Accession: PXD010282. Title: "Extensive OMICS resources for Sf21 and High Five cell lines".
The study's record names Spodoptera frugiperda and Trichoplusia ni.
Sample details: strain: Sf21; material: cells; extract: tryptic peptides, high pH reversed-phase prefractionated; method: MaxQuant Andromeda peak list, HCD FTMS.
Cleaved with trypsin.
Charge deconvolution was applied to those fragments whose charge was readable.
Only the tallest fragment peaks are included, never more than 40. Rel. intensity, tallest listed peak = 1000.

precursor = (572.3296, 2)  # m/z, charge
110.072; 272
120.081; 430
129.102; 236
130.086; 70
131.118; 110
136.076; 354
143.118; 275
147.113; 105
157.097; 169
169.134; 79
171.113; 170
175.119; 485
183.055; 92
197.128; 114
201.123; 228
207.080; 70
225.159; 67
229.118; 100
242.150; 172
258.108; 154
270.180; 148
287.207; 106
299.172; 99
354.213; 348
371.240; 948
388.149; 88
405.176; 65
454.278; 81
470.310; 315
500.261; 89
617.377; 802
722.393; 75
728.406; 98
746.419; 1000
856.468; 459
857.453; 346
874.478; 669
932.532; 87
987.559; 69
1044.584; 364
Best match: VGLQEFVPVR (prob. 0.99)
Theoretical neutral mass: 1142.6448 Da; Share of listed intensity explained: 80%; Backbone bonds with an ion: 8 of 9; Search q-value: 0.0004; Protein match: Alpha N-terminal protein methyltransferase 1 (LOC118273230, A0A2H1WR58); Taxon: Spodoptera frugiperda; Observed mass: 1142.645 Da; Residues the ladder does not order: P8-V9
Assigned peaks: {"y1 +R": 175.119, "y3 +PV": 371.240, "y4 +V": 470.310, "y5 +F": 617.377, "y6 +E": 746.419, "y7 +Q": 874.478, "y8 +L": 987.559, "y9 +G": 1044.584, "b2 +VG": 157.097, "b3 +L": 270.180, "y3-17": 354.213, "y6-18": 728.406, "y7-18": 856.468, "y7-17": 857.453, "a2": 129.102, "internal-GL-28": 143.118, "internal-VP-28": 169.134, "internal-GL": 171.113, "internal-VP": 197.128, "internal-LQ": 242.150, "internal-QE": 258.108, "internal-GLQ": 299.172, "internal-QEF": 405.176, "imm(F)": 120.081}